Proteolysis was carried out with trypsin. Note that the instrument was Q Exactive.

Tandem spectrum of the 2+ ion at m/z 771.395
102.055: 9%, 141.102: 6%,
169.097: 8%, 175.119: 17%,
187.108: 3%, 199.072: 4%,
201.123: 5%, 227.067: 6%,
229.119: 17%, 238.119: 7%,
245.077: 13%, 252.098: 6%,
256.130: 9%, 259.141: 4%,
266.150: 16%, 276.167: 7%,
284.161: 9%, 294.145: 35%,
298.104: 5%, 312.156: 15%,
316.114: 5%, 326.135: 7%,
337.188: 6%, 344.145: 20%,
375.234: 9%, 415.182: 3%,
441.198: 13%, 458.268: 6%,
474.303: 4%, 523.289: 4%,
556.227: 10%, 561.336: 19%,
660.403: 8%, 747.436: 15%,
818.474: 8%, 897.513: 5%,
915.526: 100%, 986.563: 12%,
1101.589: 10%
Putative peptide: [Gln->pyro-Glu]-QTVEDAPASVSVVTR, 0.99
Mods: cyclisation to pyroglutamate on the N-terminus
Molecular formula: C65H108N18O25
Calculated mass: 1540.7733 Da
Bond coverage: 12 of 14
Measured neutral mass: 1540.775 Da
Order not shown by the fragments: Q1-V3
Fragment annotation: 175.119: y1 +R | 276.167: y2 +T | 375.234: y3 +V | 474.303: y4 +V | 561.336: y5 +S | 660.403: y6 +V | 747.436: y7 +S | 818.474: y8 +A | 915.526: y9 +P | 458.268: y9(2+) | 986.563: y10 +A | 1101.589: y11 +D | 312.156: b3 +[Gln->pyro-Glu]-QTV | 441.198: b4 +E | 556.227: b5 +D | 259.141: y2-NH3 | 897.513: y9-H2O | 294.145: b3-H2O | 284.161: a3 | 141.102: internal-AP-CO | 169.097: internal-AP | 187.108: internal-SV | 201.123: internal-TV | 227.067: internal-ED-H2O | 229.119: internal-VE | 238.119: internal-PAS-H2O | 245.077: internal-ED | 256.130: internal-PAS | 298.104: internal-EDA-H2O | 316.114: internal-EDA | 326.135: internal-VED-H2O | 344.145: internal-VED | 415.182: internal-VEDA | 102.055: immonium E